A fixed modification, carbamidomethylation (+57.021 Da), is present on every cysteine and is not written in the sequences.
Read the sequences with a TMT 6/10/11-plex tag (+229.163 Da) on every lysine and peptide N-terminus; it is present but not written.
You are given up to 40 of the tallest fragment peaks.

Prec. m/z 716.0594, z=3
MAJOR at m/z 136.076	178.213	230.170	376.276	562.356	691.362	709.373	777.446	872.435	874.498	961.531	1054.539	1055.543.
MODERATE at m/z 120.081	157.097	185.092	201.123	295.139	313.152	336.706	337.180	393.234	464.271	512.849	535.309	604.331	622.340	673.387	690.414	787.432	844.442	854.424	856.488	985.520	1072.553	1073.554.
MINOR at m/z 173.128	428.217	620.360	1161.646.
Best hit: YAASSYLSLSPSQWK 99%
PTMs: only the fixed ones
Precursor error: +2.4 ppm
Bonds covered: 14 of 14
Taxon: Felis catus
Stretches of unproven order: none
Fragment ions:
- 376.276: y1 +K
- 562.356: y2 +W
- 690.414: y3 +Q
- 777.446: y4 +S
- 874.498: y5 +P
- 961.531: y6 +S
- 1161.646: y8 +SL
- 393.234: b1 +Y
- 464.271: b2 +A
- 535.309: b3 +A
- 622.340: b4 +S
- 709.373: b5 +S
- 872.435: b6 +Y
- 985.520: b7 +L
- 1072.553: b8 +S
- 673.387: y3-NH3
- 856.488: y5-H2O
- 604.331: b4-H2O
- 691.362: b5-H2O
- 854.424: b6-H2O
- 1054.539: b8-H2O
- 844.442: a6
- 157.097: internal-SP-CO
- 173.128: internal-LS-CO
- 185.092: internal-SP
- 201.123: internal-LS
- 295.139: internal-PSQ-H2O
- 313.152: internal-PSQ
- 136.076: Y immonium
- 230.170: cleaved tag
- 1055.543: b8-H2O M+1
- 1073.554: b8 M+1

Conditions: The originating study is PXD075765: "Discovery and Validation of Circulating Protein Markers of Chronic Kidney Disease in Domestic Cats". Sample organism: Felis catus. Proteins were subjected to digestion with trypsin. The instrument in this experiment was Orbitrap Fusion Lumos.